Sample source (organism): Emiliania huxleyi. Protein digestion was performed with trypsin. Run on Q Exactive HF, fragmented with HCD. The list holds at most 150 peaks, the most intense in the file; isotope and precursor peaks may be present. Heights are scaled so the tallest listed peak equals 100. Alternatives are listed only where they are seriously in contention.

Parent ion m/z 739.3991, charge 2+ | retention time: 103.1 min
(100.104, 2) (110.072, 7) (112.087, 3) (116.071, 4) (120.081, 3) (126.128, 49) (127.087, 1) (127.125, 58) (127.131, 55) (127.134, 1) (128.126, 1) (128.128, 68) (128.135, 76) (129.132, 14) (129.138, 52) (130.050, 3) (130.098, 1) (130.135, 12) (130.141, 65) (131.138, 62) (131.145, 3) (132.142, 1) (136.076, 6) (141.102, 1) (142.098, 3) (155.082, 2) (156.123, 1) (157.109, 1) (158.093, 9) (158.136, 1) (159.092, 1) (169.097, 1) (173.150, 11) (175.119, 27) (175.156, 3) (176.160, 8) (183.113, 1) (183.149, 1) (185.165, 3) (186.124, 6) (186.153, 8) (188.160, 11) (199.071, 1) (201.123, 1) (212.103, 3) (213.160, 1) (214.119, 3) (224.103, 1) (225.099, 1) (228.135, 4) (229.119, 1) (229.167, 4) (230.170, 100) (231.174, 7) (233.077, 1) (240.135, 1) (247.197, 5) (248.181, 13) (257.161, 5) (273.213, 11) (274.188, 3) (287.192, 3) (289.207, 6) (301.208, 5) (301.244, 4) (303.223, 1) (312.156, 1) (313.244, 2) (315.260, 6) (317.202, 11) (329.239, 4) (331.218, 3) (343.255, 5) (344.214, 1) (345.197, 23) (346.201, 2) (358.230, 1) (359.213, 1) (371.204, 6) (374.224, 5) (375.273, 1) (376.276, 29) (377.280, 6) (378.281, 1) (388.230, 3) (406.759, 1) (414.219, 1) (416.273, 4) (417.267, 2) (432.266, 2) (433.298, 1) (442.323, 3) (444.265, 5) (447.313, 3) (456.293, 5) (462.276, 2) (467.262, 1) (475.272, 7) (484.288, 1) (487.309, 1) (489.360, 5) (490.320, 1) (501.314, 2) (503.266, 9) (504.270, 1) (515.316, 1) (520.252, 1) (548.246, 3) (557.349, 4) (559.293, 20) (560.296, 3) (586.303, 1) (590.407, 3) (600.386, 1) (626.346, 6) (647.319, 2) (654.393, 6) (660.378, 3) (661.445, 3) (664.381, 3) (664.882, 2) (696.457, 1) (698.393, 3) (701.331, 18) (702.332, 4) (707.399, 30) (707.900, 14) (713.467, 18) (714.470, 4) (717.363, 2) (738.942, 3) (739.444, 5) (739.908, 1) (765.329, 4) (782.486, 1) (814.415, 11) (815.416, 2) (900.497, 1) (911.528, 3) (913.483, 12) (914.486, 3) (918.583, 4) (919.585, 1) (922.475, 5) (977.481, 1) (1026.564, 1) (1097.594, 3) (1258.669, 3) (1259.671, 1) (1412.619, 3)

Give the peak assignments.
175.119 = y1 +R | 274.188 = y2 +V | 388.230 = y3 +N | 501.314 = y4 +I | 600.386 = y5 +V | 713.467 = y6 +L | 317.202 = b1 +(tmt)-S | 374.224 = b2 +G | 503.266 = b3 +E | 765.329 = b5 +M(ox)D | 977.481 = b7 +LV | 157.109 = y1-18 | 158.093 = y1-17 | 257.161 = y2-17 | 371.204 = y3-17 | 484.288 = y4-17 | 911.528 = y8-64 | 1097.594 = y10-64 | 586.303 = b4-64 | 701.331 = b5-64 | 814.415 = b6-64 | 913.483 = b7-64 | 1026.564 = b8-64 | 289.207 = a1 | 475.272 = a3 | 707.399 = prec-64^2+ | 112.087 = imm(R-17) | 230.170 = whole tag | 126.128 = reporter | 127.125 = reporter | 127.131 = reporter | 127.134 = reporter | 128.126 = reporter | 128.128 = reporter | 128.135 = reporter | 129.132 = reporter | 129.138 = reporter | 130.135 = reporter | 130.141 = reporter | 131.138 = reporter | 131.145 = reporter | 132.142 = reporter isotope | 231.174 = whole tag isotope | 504.270 = b3 isotope | 702.332 = b5-64 isotope | 707.900 = prec-64^2+ isotope | 714.470 = y6 isotope | 815.416 = b6-64 isotope | 914.486 = b7-64 isotope

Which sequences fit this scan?
(tmt)-SGEM(ox)DLVINVR
Confidence: very high

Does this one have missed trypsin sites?
Missed cleavages: none.

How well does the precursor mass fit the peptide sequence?
The error is +1.8 ppm relative to the theoretical m/z of 739.3977.